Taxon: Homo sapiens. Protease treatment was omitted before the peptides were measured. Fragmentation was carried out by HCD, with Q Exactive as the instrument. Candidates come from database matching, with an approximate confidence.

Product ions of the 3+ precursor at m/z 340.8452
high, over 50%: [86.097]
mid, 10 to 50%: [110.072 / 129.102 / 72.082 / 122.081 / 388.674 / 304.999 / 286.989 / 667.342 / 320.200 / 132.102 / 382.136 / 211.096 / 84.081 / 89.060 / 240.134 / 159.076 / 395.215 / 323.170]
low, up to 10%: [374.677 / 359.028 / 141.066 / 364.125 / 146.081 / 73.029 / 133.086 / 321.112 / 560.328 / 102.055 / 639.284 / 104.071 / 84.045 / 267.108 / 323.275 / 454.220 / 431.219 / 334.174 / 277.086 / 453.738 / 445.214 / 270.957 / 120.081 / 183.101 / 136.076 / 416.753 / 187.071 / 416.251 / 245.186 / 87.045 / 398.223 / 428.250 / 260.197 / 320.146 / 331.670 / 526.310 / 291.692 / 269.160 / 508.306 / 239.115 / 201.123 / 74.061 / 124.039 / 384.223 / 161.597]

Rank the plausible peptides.
HEDTRHLL
Estimated confidence: high

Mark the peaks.
86.097 L/I immonium, 110.072 H immonium, 388.674 b6 2+, 320.200 y5 2+, 132.102 y1, 382.136 b3, 395.215 internal-TRH, 364.125 b3-H2O, 102.055 E immonium, 639.284 b5, 84.045 E-H2O immonium, 267.108 b2, 445.214 b7 2+, 245.186 y2, 320.146 b5 2+, 239.115 a2, 74.061 T immonium

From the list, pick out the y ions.
y1, y2 and y5.

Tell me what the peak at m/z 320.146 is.
What appears at m/z 320.146 is b5 2+, namely the first 5 residues (HEDTR), charge 2+.

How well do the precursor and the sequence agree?
Error in ppm: -1.0 (calculated m/z 340.8456).